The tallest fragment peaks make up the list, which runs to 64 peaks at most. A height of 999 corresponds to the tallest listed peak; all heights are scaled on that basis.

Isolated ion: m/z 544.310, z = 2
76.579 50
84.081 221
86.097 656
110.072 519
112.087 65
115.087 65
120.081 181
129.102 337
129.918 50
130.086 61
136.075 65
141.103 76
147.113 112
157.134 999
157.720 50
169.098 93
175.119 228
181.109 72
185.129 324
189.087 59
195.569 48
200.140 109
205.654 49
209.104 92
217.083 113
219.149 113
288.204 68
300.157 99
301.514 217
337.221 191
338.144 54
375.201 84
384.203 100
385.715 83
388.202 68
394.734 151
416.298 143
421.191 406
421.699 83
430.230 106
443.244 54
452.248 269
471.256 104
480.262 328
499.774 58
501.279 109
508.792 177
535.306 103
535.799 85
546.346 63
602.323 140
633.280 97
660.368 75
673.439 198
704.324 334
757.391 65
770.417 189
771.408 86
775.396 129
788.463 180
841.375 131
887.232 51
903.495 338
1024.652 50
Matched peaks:
immonium K-NH3	84.081
immonium L/I	86.097
immonium R-NH3	112.087
y1-H2O+	129.102
y1-NH3+	130.086
y1+	147.113
a2+	157.134
b2+	185.129
b3+	300.157
y5++	337.221
b7-H2O++	384.203
y6++	394.734
y3+	416.298
y7-H2O++	443.244
y7++	452.248
b8++	471.256
y8++	508.792
prec-H2O++	535.306
prec-NH3++	535.799
y5+	673.439
y6+	788.463
y7+	903.495
Interpretation: ALDDKELRK (high)
Mods: none; Molecular formula: C46H82N14O16; Monoisotopic mass: 1086.6033 Da; Explained intensity: 49%; Bonds covered: 6 of 8; Neutral mass: 1086.605 Da

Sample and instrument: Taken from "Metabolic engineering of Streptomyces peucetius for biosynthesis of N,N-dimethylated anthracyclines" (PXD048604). Species: Streptomyces peucetius subsp. caesius. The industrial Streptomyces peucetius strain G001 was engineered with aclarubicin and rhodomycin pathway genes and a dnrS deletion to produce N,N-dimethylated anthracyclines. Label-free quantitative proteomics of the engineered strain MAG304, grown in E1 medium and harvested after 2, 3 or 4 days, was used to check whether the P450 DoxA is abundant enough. The digesting enzyme was trypsin. MS/MS on Q Exactive HF, fragmentation by HCD.